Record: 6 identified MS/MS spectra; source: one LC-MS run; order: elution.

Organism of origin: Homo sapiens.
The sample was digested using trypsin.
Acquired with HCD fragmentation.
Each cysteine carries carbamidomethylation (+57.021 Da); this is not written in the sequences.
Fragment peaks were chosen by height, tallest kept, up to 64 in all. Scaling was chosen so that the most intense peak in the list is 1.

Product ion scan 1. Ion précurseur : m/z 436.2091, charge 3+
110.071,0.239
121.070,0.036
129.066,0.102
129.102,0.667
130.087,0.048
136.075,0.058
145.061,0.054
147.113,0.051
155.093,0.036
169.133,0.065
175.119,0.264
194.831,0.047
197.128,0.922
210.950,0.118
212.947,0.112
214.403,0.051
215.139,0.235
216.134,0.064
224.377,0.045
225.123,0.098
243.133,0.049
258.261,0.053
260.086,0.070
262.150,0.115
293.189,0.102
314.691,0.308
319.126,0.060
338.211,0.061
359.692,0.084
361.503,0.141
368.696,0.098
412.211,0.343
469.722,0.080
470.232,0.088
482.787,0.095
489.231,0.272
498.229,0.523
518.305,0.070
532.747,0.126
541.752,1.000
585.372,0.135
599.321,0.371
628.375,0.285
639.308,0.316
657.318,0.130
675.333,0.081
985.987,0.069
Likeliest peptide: (-17.03)-QISGDSHTHVSR
Estimated probability: 0.99
Molecular formula: C53H83N19O20
Bond coverage: 8 of 11
Protein's organism: Homo sapiens
Annotated peaks:
110.071,0.239 [H immonium]
121.070,0.036 [?]
129.066,0.102 [?]
129.102,0.667 [?]
130.087,0.048 [?]
136.075,0.058 [?]
145.061,0.054 [int SG]
147.113,0.051 [?]
155.093,0.036 [?]
169.133,0.065 [?]
175.119,0.264 [y1]
194.831,0.047 [?]
197.128,0.922 [a2]
210.950,0.118 [?]
212.947,0.112 [?]
214.403,0.051 [?]
215.139,0.235 [?]
216.134,0.064 [?]
224.377,0.045 [?]
225.123,0.098 [b2]
243.133,0.049 [?]
258.261,0.053 [?]
260.086,0.070 [int SGD]
262.150,0.115 [y2]
293.189,0.102 [?]
314.691,0.308 [?]
319.126,0.060 [?]
338.211,0.061 [?]
359.692,0.084 [y6-H2O^2]
361.503,0.141 [y10^3]
368.696,0.098 [y6^2]
412.211,0.343 [y7^2]
469.722,0.080 [y8^2]
470.232,0.088 [?]
482.787,0.095 [?]
489.231,0.272 [y9-H2O^2]
498.229,0.523 [y9^2]
518.305,0.070 [?]
532.747,0.126 [y10-H2O^2]
541.752,1.000 [y10^2]
585.372,0.135 [?]
599.321,0.371 [y5]
628.375,0.285 [?]
639.308,0.316 [?]
657.318,0.130 [?]
675.333,0.081 [?]
985.987,0.069 [?]

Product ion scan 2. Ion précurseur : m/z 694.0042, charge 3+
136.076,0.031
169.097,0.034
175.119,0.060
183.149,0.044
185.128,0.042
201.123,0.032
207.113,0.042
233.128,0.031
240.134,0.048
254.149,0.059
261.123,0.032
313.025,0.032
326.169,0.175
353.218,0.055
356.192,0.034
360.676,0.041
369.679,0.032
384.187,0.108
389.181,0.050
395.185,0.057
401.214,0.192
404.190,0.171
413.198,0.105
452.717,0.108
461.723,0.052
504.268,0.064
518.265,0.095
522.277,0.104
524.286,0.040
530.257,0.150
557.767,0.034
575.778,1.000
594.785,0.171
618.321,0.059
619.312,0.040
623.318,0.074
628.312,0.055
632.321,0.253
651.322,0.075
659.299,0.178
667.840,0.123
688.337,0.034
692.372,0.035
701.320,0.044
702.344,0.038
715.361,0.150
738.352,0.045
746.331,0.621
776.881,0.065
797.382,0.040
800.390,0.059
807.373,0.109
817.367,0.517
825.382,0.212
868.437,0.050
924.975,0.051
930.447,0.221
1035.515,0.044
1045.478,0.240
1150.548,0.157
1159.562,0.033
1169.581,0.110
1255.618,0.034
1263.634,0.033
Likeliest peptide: DRIHESSPLDLASEEPER
Estimated probability: 0.99
Molecular formula: C86H138N26O34
Bond coverage: 13 of 17
Protein's organism: Homo sapiens
Annotated peaks:
136.076,0.031 [?]
169.097,0.034 [?]
175.119,0.060 [y1]
183.149,0.044 [?]
185.128,0.042 [int LA]
201.123,0.032 [?]
207.113,0.042 [?]
233.128,0.031 [?]
240.134,0.048 [?]
254.149,0.059 [?]
261.123,0.032 [?]
313.025,0.032 [?]
326.169,0.175 [int PLD]
353.218,0.055 [?]
356.192,0.034 [?]
360.676,0.041 [b6-H2O^2]
369.679,0.032 [b6^2]
384.187,0.108 [y3-NH3]
389.181,0.050 [?]
395.185,0.057 [?]
401.214,0.192 [y3]
404.190,0.171 [b7-H2O^2]
413.198,0.105 [b7^2]
452.717,0.108 [b8-H2O^2]
461.723,0.052 [b8^2]
504.268,0.064 [b4-H2O]
518.265,0.095 [b9^2]
522.277,0.104 [b4]
524.286,0.040 [?]
530.257,0.150 [y4]
557.767,0.034 [?]
575.778,1.000 [b10^2]
594.785,0.171 [?]
618.321,0.059 [?]
619.312,0.040 [y11-H2O^2]
623.318,0.074 [b11-H2O^2]
628.312,0.055 [y11^2]
632.321,0.253 [b11^2]
651.322,0.075 [b5]
659.299,0.178 [y5]
667.840,0.123 [b12^2]
688.337,0.034 [?]
692.372,0.035 [?]
701.320,0.044 [?]
702.344,0.038 [b13-H2O^2]
715.361,0.150 [?]
738.352,0.045 [b6]
746.331,0.621 [y6]
776.881,0.065 [?]
797.382,0.040 [?]
800.390,0.059 [?]
807.373,0.109 [b7-H2O]
817.367,0.517 [y7]
825.382,0.212 [b7]
868.437,0.050 [?]
924.975,0.051 [?]
930.447,0.221 [y8]
1035.515,0.044 [b9]
1045.478,0.240 [y9]
1150.548,0.157 [b10]
1159.562,0.033 [?]
1169.581,0.110 [?]
1255.618,0.034 [y11]
1263.634,0.033 [b11]

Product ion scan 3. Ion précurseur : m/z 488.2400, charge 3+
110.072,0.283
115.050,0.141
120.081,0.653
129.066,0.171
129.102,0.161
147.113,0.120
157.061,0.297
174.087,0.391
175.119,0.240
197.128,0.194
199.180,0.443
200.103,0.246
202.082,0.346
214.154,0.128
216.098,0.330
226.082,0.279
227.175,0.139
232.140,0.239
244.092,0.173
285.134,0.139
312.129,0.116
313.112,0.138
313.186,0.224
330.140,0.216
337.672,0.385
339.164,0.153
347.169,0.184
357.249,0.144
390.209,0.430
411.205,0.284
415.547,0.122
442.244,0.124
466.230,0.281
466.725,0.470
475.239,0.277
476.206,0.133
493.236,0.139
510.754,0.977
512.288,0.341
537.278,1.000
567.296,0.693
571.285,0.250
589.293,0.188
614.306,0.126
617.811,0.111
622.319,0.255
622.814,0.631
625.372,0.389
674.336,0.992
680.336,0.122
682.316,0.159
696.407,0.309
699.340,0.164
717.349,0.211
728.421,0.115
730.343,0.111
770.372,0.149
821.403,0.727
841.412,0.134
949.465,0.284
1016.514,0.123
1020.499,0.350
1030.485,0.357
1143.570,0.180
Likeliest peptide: NSQLAQFHFTNR
Estimated probability: 0.90
Molecular formula: C64H95N21O19
Bond coverage: 9 of 11
Protein's organism: Homo sapiens
Annotated peaks:
110.072,0.283 [H immonium]
115.050,0.141 [?]
120.081,0.653 [F immonium]
129.066,0.171 [?]
129.102,0.161 [?]
147.113,0.120 [?]
157.061,0.297 [?]
174.087,0.391 [a2]
175.119,0.240 [y1]
197.128,0.194 [?]
199.180,0.443 [?]
200.103,0.246 [int AQ]
202.082,0.346 [b2]
214.154,0.128 [?]
216.098,0.330 [int SQ]
226.082,0.279 [?]
227.175,0.139 [?]
232.140,0.239 [?]
244.092,0.173 [?]
285.134,0.139 [int FH]
312.129,0.116 [b3-H2O]
313.112,0.138 [b3-NH3]
313.186,0.224 [int QLA]
330.140,0.216 [b3]
337.672,0.385 [y5^2]
339.164,0.153 [?]
347.169,0.184 [int AQF]
357.249,0.144 [?]
390.209,0.430 [y3]
411.205,0.284 [y6^2]
415.547,0.122 [?]
442.244,0.124 [?]
466.230,0.281 [y7-H2O^2]
466.725,0.470 [y7-NH3^2]
475.239,0.277 [y7^2]
476.206,0.133 [?]
493.236,0.139 [?]
510.754,0.977 [y8^2]
512.288,0.341 [?]
537.278,1.000 [y4]
567.296,0.693 [y9^2]
571.285,0.250 [?]
589.293,0.188 [?]
614.306,0.126 [?]
617.811,0.111 [?]
622.319,0.255 [y10-H2O^2]
622.814,0.631 [y10-NH3^2]
625.372,0.389 [?]
674.336,0.992 [y5]
680.336,0.122 [?]
682.316,0.159 [?]
696.407,0.309 [?]
699.340,0.164 [?]
717.349,0.211 [?]
728.421,0.115 [?]
730.343,0.111 [?]
770.372,0.149 [?]
821.403,0.727 [y6]
841.412,0.134 [?]
949.465,0.284 [y7]
1016.514,0.123 [?]
1020.499,0.350 [y8]
1030.485,0.357 [?]
1143.570,0.180 [?]

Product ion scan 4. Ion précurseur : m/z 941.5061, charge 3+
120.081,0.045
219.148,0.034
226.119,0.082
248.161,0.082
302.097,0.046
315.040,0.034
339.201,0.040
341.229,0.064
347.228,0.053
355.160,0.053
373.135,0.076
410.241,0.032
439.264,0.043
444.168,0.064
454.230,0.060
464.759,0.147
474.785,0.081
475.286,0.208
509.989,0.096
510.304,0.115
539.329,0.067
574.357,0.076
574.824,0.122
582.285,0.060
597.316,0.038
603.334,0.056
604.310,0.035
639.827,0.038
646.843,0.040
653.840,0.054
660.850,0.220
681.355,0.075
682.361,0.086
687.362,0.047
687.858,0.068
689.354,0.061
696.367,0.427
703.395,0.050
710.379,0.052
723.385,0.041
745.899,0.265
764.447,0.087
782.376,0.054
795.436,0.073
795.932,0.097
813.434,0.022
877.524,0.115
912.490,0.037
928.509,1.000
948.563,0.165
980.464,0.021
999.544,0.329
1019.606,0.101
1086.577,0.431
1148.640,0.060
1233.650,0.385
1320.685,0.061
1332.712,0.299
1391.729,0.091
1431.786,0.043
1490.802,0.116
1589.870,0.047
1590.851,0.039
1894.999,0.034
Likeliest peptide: ALRPTPQLAAEGDAVVFSAPQEVQVTK
Estimated probability: 0.99
Molecular formula: C125H204N34O40
Bond coverage: 20 of 26
Protein's organism: Homo sapiens
Annotated peaks:
120.081,0.045 [F immonium]
219.148,0.034 [?]
226.119,0.082 [int PQ]
248.161,0.082 [y2]
302.097,0.046 [int EGD]
315.040,0.034 [?]
339.201,0.040 [int PQL]
341.229,0.064 [b3]
347.228,0.053 [y3]
355.160,0.053 [int PQE]
373.135,0.076 [int AEGD]
410.241,0.032 [int PQLA]
439.264,0.043 [b8^2]
444.168,0.064 [?]
454.230,0.060 [int PQEV]
464.759,0.147 [y8^2]
474.785,0.081 [b9^2]
475.286,0.208 [y4]
509.989,0.096 [?]
510.304,0.115 [b10^2]
539.329,0.067 [b5]
574.357,0.076 [y5]
574.824,0.122 [b11^2]
582.285,0.060 [int PQEVQ]
597.316,0.038 [?]
603.334,0.056 [b12^2]
604.310,0.035 [?]
639.827,0.038 [?]
646.843,0.040 [?]
653.840,0.054 [?]
660.850,0.220 [b13^2]
681.355,0.075 [int PQEVQV]
682.361,0.086 [?]
687.362,0.047 [b14-H2O^2]
687.858,0.068 [b14-NH3^2]
689.354,0.061 [?]
696.367,0.427 [b14^2]
703.395,0.050 [y6]
710.379,0.052 [?]
723.385,0.041 [?]
745.899,0.265 [b15^2]
764.447,0.087 [b7]
782.376,0.054 [?]
795.436,0.073 [b16^2]
795.932,0.097 [b16^2+i]
813.434,0.022 [?]
877.524,0.115 [b8]
912.490,0.037 [b18^2]
928.509,1.000 [y8]
948.563,0.165 [b9]
980.464,0.021 [?]
999.544,0.329 [y9]
1019.606,0.101 [b10]
1086.577,0.431 [y10]
1148.640,0.060 [b11]
1233.650,0.385 [y11]
1320.685,0.061 [b13]
1332.712,0.299 [y12]
1391.729,0.091 [b14]
1431.786,0.043 [y13]
1490.802,0.116 [b15]
1589.870,0.047 [b16]
1590.851,0.039 [?]
1894.999,0.034 [b19]

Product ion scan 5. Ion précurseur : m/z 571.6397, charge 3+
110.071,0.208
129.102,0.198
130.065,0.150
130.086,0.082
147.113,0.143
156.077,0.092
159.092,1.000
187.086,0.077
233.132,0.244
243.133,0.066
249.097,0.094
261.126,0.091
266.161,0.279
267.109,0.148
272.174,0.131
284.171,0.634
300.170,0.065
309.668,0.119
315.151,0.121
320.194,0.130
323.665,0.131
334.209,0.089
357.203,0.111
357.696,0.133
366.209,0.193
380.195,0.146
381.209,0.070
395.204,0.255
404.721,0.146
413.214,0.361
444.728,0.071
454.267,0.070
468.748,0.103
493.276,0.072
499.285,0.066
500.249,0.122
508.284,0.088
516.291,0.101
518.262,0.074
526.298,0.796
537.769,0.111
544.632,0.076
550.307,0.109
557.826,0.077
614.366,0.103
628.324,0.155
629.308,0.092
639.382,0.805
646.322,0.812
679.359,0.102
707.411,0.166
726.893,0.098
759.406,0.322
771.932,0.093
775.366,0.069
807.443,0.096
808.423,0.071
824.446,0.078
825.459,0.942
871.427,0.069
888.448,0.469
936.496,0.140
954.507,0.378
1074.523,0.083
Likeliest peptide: M(+15.99)IKEQIEWLIEHK
Estimated probability: 0.99
Molecular formula: C78H125N19O22S
Bond coverage: 10 of 12
Protein's organism: Homo sapiens
Annotated peaks:
110.071,0.208 [H immonium]
129.102,0.198 [y1-H2O]
130.065,0.150 [?]
130.086,0.082 [y1-NH3]
147.113,0.143 [y1]
156.077,0.092 [?]
159.092,1.000 [W immonium]
187.086,0.077 [?]
233.132,0.244 [a2]
243.133,0.066 [int IE]
249.097,0.094 [int EH-H2O]
261.126,0.091 [b2]
266.161,0.279 [y2-H2O]
267.109,0.148 [int EH]
272.174,0.131 [int WL-CO]
284.171,0.634 [y2]
300.170,0.065 [int WL]
309.668,0.119 [?]
315.151,0.121 [b5-NH3^2]
320.194,0.130 [y5^2]
323.665,0.131 [b5^2]
334.209,0.089 [?]
357.203,0.111 [?]
357.696,0.133 [?]
366.209,0.193 [?]
380.195,0.146 [int IEH]
381.209,0.070 [?]
395.204,0.255 [y3-H2O]
404.721,0.146 [y6-NH3^2]
413.214,0.361 [y3]
444.728,0.071 [b7^2]
454.267,0.070 [b4-CH4SO]
468.748,0.103 [y7-H2O^2]
493.276,0.072 [int LIEH]
499.285,0.066 [int IKEQ]
500.249,0.122 [b4-H2O]
508.284,0.088 [y4-H2O]
516.291,0.101 [?]
518.262,0.074 [b4]
526.298,0.796 [y4]
537.769,0.111 [b8^2]
544.632,0.076 [?]
550.307,0.109 [precursor-CH4SO^3]
557.826,0.077 [?]
614.366,0.103 [?]
628.324,0.155 [?]
629.308,0.092 [?]
639.382,0.805 [y5]
646.322,0.812 [b5]
679.359,0.102 [?]
707.411,0.166 [?]
726.893,0.098 [y11^2]
759.406,0.322 [b6]
771.932,0.093 [?]
775.366,0.069 [?]
807.443,0.096 [y6-H2O]
808.423,0.071 [?]
824.446,0.078 [b7-CH4SO]
825.459,0.942 [y6]
871.427,0.069 [b7-NH3]
888.448,0.469 [b7]
936.496,0.140 [y7-H2O]
954.507,0.378 [y7]
1074.523,0.083 [b8]

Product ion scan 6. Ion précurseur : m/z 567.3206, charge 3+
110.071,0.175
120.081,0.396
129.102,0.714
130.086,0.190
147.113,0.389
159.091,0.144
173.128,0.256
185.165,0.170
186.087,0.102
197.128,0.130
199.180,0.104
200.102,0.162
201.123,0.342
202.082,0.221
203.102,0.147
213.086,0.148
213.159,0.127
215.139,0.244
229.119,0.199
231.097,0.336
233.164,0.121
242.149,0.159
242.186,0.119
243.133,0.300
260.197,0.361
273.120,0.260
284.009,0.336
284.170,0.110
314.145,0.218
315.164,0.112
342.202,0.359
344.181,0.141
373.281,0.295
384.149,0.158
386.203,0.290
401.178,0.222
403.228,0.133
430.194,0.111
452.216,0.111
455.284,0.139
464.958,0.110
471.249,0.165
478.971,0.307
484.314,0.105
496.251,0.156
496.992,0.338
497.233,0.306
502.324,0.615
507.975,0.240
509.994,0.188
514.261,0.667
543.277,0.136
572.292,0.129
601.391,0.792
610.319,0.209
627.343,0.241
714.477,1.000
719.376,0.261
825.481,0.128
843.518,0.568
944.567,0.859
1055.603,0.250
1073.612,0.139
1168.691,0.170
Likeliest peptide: ISNAQLQ(+0.98)TELVEILK
Estimated probability: 0.98
Molecular formula: C75H130N18O26
Bond coverage: 13 of 14
Protein's organism: Homo sapiens
Annotated peaks:
110.071,0.175 [?]
120.081,0.396 [?]
129.102,0.714 [y1-H2O]
130.086,0.190 [y1-NH3]
147.113,0.389 [y1]
159.091,0.144 [?]
173.128,0.256 [a2]
185.165,0.170 [int LV-CO]
186.087,0.102 [int NA]
197.128,0.130 [?]
199.180,0.104 [?]
200.102,0.162 [int AQ]
201.123,0.342 [b2]
202.082,0.221 [int SN]
203.102,0.147 [int Q(+0.98)T-CO]
213.086,0.148 [int Q(+0.98)T-H2O]
213.159,0.127 [int LV]
215.139,0.244 [int LQ(+0.98)-CO]
229.119,0.199 [int VE]
231.097,0.336 [int Q(+0.98)T]
233.164,0.121 [?]
242.149,0.159 [int QL]
242.186,0.119 [y2-H2O]
243.133,0.300 [int LQ(+0.98)]
260.197,0.361 [y2]
273.120,0.260 [int SNA]
284.009,0.336 [?]
284.170,0.110 [?]
314.145,0.218 [int NAQ]
315.164,0.112 [b3]
342.202,0.359 [int ELV]
344.181,0.141 [int LQ(+0.98)T]
373.281,0.295 [y3]
384.149,0.158 [?]
386.203,0.290 [b4]
401.178,0.222 [int SNAQ]
403.228,0.133 [?]
430.194,0.111 [?]
452.216,0.111 [?]
455.284,0.139 [int LVEI]
464.958,0.110 [?]
471.249,0.165 [?]
478.971,0.307 [?]
484.314,0.105 [y4-H2O]
496.251,0.156 [b5-H2O]
496.992,0.338 [?]
497.233,0.306 [b5-NH3]
502.324,0.615 [y4]
507.975,0.240 [?]
509.994,0.188 [?]
514.261,0.667 [b5]
543.277,0.136 [?]
572.292,0.129 [?]
601.391,0.792 [y5]
610.319,0.209 [b6-NH3]
627.343,0.241 [b6]
714.477,1.000 [y6]
719.376,0.261 [?]
825.481,0.128 [?]
843.518,0.568 [y7]
944.567,0.859 [y8]
1055.603,0.250 [y9-H2O]
1073.612,0.139 [y9]
1168.691,0.170 [y10-H2O]